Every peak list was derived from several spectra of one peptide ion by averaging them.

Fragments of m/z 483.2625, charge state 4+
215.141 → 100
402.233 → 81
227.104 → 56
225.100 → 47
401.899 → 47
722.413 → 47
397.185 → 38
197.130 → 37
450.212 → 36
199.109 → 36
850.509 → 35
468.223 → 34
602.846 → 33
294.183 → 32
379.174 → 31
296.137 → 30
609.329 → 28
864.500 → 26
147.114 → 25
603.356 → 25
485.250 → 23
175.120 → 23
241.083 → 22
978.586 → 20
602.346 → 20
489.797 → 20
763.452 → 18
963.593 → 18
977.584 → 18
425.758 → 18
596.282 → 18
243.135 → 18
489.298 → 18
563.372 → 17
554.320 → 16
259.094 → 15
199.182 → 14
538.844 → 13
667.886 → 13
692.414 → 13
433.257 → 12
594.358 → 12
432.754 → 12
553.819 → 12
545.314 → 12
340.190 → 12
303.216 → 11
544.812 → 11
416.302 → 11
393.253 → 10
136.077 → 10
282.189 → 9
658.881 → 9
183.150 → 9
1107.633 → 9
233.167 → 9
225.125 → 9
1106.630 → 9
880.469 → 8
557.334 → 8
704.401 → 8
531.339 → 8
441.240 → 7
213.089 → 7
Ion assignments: 147.11: y1 | 197.13: y3++ | 215.14: int(EI-CO) | 225.10: b2 | 225.13: int(EI-H2O) | 241.08: int(EE-H2O) | 243.14: int(EI) | 259.09: int(EE) | 294.18: y2 | 296.14: b3 | 379.17: b4-H2O | 393.25: y3 | 397.19: b4 | 425.76: y7++ | 450.21: b5-H2O | 468.22: b5 | 538.84: y9++ | 594.36: y10-H2O++ | 596.28: b6 | 609.33: y5 | 658.88: y11-H2O++ | 667.89: y11++ | 704.40: y6-H2O | 722.41: y6 | 850.51: y7 | 963.59: y8
Candidate: SHATAQEEILKLSEVFK 0.99
Modifications: none | Elemental formula: C86H140N22O28 | Share of listed intensity explained: 50% | Protein's organism: Escherichia coli

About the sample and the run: The sample was obtained from Escherichia coli. Peptides were fragmented with HCD.